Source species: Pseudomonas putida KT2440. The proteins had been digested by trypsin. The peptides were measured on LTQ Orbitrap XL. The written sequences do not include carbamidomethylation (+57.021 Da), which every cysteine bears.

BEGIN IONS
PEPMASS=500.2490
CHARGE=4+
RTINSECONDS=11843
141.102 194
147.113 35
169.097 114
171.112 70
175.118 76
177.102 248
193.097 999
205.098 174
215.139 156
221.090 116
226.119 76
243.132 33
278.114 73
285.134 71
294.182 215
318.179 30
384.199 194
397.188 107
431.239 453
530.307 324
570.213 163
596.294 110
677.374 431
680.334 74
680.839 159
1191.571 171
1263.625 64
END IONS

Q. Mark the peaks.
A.
mz,ion
141.102,internal PA-28
147.113,y1
169.097,internal PA
177.102,internal GF-28
193.097,a2
205.098,internal GF
215.139,internal IT
221.090,b2
226.119,internal PAG
278.114,b3
285.134,internal HF
294.182,y2
318.179,internal GFI
384.199,internal FVH
431.239,y3
530.307,y4
596.294,y11(2+)
677.374,y5
680.334,y13(2+)
1191.571,y11

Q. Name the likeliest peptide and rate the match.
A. GYGFITPAGGGDDLFVHFK
Reliability: very strong, 99%

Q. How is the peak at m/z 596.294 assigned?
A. That's y11(2+) at m/z 596.294, in other words the last 11 residues (GGGDDLFVHFK), charge 2+.

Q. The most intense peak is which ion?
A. Ion a2 is the peak at m/z 193.097: the first 2 residues (GY), charge 1+, minus CO.

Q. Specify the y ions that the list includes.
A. y1, y2, y3, y4, y5, y11 and y13.

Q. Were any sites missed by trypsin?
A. No, none.